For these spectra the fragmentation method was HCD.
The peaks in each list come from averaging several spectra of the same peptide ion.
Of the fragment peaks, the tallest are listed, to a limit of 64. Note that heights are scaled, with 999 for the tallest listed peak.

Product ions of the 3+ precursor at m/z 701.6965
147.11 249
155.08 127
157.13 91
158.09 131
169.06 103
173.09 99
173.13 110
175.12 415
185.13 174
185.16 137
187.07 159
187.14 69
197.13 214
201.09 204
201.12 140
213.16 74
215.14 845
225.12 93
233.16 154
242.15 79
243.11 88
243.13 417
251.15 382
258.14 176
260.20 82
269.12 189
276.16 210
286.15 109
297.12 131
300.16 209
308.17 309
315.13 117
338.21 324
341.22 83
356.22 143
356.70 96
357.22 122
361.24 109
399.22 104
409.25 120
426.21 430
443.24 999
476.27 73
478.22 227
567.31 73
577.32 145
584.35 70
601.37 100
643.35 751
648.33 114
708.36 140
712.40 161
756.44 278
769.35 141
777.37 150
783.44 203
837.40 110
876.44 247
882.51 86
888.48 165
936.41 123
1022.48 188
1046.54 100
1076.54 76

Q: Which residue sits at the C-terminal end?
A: Lysine, i.e. K.

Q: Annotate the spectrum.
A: 147.11 -> y1 +K | 260.20 -> y2 +L | 361.24 -> y3 +T | 476.27 -> y4 +D | 577.32 -> y5 +T | 708.36 -> y6 +M | 837.40 -> y7 +E | 1022.48 -> y9 +GQ | 357.22 -> b3 +KID | 584.35 -> b5 +LN | 712.40 -> b6 +Q | 356.70 -> b6^2+ | 783.44 -> b7 +A | 882.51 -> b8 +V | 567.31 -> b5-NH3

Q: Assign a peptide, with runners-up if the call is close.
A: {"KIDLNQAVAQGQEMTDTLK": "firm"}

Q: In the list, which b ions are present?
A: b3, b5, b6, b7 and b8.